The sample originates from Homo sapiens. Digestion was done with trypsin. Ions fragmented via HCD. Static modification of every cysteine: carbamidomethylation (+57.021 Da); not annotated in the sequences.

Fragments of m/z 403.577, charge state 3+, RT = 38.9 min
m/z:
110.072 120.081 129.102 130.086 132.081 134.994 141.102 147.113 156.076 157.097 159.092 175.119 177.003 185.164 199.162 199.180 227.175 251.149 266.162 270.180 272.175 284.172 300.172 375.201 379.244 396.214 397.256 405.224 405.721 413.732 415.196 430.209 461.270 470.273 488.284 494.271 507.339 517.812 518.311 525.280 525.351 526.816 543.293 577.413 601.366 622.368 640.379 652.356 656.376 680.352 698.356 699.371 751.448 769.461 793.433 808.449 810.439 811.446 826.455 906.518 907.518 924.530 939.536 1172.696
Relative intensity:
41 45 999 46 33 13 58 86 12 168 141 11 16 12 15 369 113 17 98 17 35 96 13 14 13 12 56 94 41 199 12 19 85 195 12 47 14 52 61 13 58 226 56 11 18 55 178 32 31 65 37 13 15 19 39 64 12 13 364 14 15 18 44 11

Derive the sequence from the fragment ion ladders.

Precursor record: m/z 403.577 | charge 3+ | neutral mass 1207.709 Da.

y series (read from the C-terminus; start 19.018, water plus a proton):
y1 147.113: +128.095 = K
y2 284.172: +137.059 = H
y3 397.256: +113.084 = L/I
y4 525.351: +128.095 = K
y5 640.379: +115.028 = D
y6 826.455: +186.076 = W
y7 939.536: +113.081 = L/I
The gap from the last y ion to the whole peptide (MH+) is 269.18, which corresponds to a gap consistent with L/I + R

From a start of one proton (1.007), the b ions read from the N-terminal end:
b(n) 157.097: +156.090 = a gap consistent with R, or G + V
b(n) 270.180: +113.083 = L/I

Putting the steps together: {156.090}LLWDKLHK. This is not a full sequence. Leu and Ile weigh the same, so both are written L.

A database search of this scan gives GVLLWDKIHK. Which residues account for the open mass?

GV weighs 156.090, for the gap of 156.090.
Peptide mass: 1207.708 Da (calculated).

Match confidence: near certain, 99%
Fragment matches:
y1	147.113
y2	284.172
y3	397.256
y4	525.351
y5	640.379
y6	826.455
y6(2+)	413.732
y7	939.536
y7(2+)	470.273
y8(2+)	526.816
b2	157.097
b3	270.180
y1-NH3	130.086
y2-H2O	266.162
y3-H2O	379.244
y4-H2O	507.339
y5-H2O	622.368
y6-H2O	808.449
y7-H2O(2+)	461.270
y8-H2O(2+)	517.812
a2	129.102
internal LL-CO	199.180
internal LL	227.175
internal IH	251.149
internal LW-CO	272.175
internal LW	300.172
internal LWD	415.196
internal WDK	430.209
internal DKIH	494.271
internal LWDK	543.293
Imm-H	110.072
Imm-W	159.092
y8-H2O(2+) M+1	518.311